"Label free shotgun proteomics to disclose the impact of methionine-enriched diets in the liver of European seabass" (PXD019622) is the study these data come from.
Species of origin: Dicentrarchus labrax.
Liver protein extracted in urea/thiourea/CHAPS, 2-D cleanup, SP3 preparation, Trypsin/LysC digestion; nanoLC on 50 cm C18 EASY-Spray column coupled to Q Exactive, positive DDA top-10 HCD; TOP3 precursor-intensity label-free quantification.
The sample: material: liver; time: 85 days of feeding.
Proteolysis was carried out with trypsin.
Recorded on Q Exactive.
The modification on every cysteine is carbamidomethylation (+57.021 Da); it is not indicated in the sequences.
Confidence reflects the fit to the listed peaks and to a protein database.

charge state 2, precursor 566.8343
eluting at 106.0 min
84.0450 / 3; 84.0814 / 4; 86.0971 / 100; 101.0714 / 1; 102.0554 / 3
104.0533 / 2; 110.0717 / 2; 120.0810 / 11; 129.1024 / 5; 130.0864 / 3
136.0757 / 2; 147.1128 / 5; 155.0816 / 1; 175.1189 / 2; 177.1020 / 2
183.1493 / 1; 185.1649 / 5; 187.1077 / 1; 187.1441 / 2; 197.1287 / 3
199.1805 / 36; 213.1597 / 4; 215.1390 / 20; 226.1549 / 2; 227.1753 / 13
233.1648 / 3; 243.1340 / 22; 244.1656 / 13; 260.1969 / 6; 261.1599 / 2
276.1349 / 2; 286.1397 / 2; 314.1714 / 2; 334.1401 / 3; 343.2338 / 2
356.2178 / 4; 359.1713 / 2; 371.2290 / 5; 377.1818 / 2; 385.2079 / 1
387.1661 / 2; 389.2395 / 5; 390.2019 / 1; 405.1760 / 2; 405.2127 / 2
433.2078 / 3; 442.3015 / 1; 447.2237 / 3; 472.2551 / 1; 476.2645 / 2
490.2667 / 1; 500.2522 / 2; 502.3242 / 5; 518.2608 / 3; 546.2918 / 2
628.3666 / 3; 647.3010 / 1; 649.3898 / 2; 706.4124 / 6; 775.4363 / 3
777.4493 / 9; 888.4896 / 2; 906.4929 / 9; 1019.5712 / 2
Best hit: LLEAGFIELK
Probability: 0.99
Modifications: none | Calculated monoisotopic mass: 1131.6540 Da | Precursor error: +0.1 ppm | Share of listed intensity explained: 78% | Bond coverage: 9 of 9 | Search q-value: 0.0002 | Source protein: Aspartyl aminopeptidase (dnpep, A0A8C4I9X2) | Location: 72-81 | Order not shown by the fragments: none
Fragment ions:
imm. E-H2O 84.0450
imm. K-NH3 84.0814
imm. L/I 86.0971
imm. E 102.0554
imm. F 120.0810
y1-H2O 129.1024
y1-NH3 130.0864
y1 147.1128
a2 199.1805
int LE-CO 215.1390
b2 227.1753
int FI-CO 233.1648
int LE 243.1340
y2 260.1969
int FI 261.1599
int AGF 276.1349
int LEA 314.1714
b3 356.2178
y3-H2O 371.2290
y3 389.2395
int FIE 390.2019
int EAGF 405.1760
int GFIE 447.2237
y4 502.3242
y5 649.3898
y6 706.4124
y7 777.4493
y8-H2O 888.4896
y8 906.4929
y9 1019.5712